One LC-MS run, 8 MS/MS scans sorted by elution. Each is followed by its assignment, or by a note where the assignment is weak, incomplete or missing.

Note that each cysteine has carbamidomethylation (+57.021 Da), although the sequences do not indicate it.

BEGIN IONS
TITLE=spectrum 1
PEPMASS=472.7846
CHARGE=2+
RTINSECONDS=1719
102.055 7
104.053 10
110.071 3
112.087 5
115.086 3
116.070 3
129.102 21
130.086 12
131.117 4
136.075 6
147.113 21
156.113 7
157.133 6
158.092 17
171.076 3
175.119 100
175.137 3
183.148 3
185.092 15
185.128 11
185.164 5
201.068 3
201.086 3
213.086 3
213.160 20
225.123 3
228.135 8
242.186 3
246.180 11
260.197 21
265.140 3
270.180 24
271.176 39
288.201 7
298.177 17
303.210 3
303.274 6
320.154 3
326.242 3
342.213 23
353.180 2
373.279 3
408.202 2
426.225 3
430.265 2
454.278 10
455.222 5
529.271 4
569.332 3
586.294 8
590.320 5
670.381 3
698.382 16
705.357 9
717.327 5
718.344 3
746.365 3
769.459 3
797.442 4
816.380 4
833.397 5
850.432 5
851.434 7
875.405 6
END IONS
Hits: unassigned

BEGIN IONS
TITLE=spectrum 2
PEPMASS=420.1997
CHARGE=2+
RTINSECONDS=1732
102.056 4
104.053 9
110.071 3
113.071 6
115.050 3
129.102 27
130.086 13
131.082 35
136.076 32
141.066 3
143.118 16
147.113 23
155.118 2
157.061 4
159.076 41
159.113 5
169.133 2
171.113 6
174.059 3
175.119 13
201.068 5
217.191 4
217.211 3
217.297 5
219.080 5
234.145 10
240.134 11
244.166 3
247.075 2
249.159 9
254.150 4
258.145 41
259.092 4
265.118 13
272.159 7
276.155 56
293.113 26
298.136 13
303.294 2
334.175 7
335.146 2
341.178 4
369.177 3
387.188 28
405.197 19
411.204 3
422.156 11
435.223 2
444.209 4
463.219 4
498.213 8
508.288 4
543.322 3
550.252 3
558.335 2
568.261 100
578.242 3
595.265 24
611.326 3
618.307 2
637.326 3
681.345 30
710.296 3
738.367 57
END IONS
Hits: unidentified
Seems to contain ions of: TGIYEEK, charge 2, m/z 420.21; its peaks: y1 147.113, b2 159.076, b3 272.159, y2 276.155, y3 405.197, b4 435.223, y4 568.261, y5 681.345, y6 738.367

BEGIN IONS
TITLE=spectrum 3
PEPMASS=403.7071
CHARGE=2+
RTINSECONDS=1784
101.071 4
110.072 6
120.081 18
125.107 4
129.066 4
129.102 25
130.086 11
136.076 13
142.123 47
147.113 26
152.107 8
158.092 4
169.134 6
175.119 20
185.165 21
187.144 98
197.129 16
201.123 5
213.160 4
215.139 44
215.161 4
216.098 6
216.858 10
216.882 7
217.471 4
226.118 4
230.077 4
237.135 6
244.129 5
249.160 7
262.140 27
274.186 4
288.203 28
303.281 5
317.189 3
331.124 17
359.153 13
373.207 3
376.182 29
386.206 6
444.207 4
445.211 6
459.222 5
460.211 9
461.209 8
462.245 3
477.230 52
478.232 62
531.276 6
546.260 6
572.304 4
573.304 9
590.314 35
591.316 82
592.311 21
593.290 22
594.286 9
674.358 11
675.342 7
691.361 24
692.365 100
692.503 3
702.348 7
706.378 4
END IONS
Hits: unassigned

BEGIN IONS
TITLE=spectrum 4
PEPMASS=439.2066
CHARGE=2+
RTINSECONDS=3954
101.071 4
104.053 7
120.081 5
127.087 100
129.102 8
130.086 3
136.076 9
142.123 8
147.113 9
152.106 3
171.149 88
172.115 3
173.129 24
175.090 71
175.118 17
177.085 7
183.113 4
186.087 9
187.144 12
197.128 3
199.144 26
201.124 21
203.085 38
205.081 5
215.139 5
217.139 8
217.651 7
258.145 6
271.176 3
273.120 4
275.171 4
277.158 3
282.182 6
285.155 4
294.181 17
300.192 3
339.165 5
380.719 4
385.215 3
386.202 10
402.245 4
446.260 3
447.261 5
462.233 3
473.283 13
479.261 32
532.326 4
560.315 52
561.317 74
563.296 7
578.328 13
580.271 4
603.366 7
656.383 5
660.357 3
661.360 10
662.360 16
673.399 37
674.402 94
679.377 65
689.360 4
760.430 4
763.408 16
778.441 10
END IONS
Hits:
1) [+42.0106]-SAPFEER	35%
2) something else	65%
Labelled peaks:
120.081	imm F
175.118	y1
339.165	y5++
580.271	y4
Probably mixed in: VVTVGQFK, charge 2, m/z 439.26; its peaks: y1 147.113, b2 199.144, y2 294.181, b3 300.192, y4 479.261, y5 578.328, y6 679.377, y7 778.441

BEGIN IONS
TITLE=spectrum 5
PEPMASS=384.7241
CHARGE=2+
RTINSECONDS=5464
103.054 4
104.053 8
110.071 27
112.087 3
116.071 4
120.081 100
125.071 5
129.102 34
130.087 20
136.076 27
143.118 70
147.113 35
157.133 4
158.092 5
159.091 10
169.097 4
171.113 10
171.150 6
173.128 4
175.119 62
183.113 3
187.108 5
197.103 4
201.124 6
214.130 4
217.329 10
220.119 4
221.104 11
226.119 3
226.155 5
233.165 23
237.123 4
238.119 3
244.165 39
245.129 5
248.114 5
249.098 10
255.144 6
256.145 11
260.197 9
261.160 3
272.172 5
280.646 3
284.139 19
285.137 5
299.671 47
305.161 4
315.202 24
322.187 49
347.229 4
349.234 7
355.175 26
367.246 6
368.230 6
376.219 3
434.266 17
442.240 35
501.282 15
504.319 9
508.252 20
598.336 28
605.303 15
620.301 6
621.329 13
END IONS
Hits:
1) GLPWAPK	85%
2) something else	15%
Labelled peaks:
129.102	y1-H2O
130.087	y1-NH3
143.118	a2
147.113	y1
159.091	imm W
171.113	b2
226.155	y2-H2O
244.165	y2
299.671	y5++
315.202	y3
355.175	int. PWA
501.282	y4
598.336	y5

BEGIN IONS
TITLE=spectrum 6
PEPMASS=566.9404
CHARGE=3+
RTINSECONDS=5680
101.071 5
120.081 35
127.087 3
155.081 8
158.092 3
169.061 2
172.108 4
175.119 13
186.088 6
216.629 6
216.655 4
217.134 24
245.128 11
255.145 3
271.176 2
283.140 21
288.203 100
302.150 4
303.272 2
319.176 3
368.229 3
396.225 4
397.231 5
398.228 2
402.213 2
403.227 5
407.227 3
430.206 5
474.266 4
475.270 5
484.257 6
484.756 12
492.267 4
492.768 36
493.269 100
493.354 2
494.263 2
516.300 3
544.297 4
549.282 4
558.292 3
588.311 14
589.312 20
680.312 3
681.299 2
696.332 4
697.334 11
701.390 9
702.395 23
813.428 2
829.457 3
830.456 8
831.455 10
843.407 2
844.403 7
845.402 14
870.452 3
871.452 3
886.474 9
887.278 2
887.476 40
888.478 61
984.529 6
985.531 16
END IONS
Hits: no reliable match
Seems to contain ions of: FPGQLNADLR, charge 2, m/z 565.80; its peaks: y1 175.119, b2 245.128, y2 288.203, b3 302.150, y3 403.227, b4 430.206, y4 474.266, y5 588.311, y6 701.390, y7 829.457, y8 886.474

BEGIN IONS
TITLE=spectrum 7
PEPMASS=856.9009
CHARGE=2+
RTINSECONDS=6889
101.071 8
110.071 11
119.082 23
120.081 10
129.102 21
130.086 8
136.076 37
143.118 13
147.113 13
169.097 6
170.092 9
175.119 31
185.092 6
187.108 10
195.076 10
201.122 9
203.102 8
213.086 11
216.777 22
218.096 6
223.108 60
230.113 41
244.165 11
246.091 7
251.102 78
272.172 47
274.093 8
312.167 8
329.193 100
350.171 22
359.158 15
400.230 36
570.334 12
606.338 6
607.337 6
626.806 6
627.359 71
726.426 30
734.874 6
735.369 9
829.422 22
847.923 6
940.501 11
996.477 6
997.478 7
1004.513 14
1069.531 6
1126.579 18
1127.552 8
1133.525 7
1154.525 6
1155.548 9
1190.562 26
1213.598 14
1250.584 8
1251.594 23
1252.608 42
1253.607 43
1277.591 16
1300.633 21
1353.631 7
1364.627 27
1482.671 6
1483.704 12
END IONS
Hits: unidentified

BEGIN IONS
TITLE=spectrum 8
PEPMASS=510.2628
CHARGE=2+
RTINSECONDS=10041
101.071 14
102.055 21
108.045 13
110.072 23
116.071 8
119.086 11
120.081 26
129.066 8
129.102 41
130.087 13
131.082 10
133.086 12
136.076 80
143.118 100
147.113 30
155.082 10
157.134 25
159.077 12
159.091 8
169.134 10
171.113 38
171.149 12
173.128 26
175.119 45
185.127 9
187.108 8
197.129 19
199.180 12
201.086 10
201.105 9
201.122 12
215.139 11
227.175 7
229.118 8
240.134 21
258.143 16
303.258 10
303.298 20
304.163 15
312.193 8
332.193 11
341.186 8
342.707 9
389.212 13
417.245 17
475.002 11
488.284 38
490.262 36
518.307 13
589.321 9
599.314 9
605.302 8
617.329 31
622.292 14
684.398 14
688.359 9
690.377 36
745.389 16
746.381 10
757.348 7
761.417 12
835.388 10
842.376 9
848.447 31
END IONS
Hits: not identified
Seems to contain ions of: GLSATVTGGQK, charge 2, m/z 509.78; its peaks: y1 147.113, b2 171.113, b3 258.143, y3 332.193, y4 389.212, y5 490.262, y7 690.377, y8 761.417, y9 848.447

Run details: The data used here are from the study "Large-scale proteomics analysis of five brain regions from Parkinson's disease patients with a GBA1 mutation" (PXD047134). Sample organism: Homo sapiens. Conditions of this sample: material: brain tissue; clinical group: idiopathic Parkinson's disease. Protein digestion was performed with trypsin. Mass spectrometer: Q Exactive HF. Fragmentation method: HCD.